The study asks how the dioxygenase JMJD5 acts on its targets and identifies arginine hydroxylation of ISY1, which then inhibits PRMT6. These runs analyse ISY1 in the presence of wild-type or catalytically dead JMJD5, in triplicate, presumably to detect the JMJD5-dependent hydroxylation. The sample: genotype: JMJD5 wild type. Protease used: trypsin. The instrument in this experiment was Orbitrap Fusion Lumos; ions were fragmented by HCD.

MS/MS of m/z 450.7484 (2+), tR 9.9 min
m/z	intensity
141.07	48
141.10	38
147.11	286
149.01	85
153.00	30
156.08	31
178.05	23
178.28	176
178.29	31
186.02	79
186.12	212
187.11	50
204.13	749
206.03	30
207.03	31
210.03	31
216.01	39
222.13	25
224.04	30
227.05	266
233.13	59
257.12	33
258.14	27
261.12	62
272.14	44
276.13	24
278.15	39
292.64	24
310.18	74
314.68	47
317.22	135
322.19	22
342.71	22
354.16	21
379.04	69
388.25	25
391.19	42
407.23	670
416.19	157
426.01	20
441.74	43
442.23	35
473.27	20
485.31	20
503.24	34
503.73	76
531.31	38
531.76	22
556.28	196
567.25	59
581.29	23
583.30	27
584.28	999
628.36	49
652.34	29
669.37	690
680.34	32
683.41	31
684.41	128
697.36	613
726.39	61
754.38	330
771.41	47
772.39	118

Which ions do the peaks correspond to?
y1 147.11, y2 204.13, y3 317.22, y4 388.25, y5 485.31, b2 272.14, b4 416.19, b5^2 257.12, b6 584.28, b6^2 292.64, b7 697.36, b8 754.38, y2-H2O 186.12, y2-NH3 187.11, b6-NH3 567.25, b7-NH3 680.34, a6 556.28, a7 669.37, a8 726.39, p-H2O^2 441.74, p-NH3^2 442.23

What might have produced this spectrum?
RDSGPAIGK - almost certain, 99%

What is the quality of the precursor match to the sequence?
A theoretical m/z of 450.7485 puts the error at -0.3 ppm.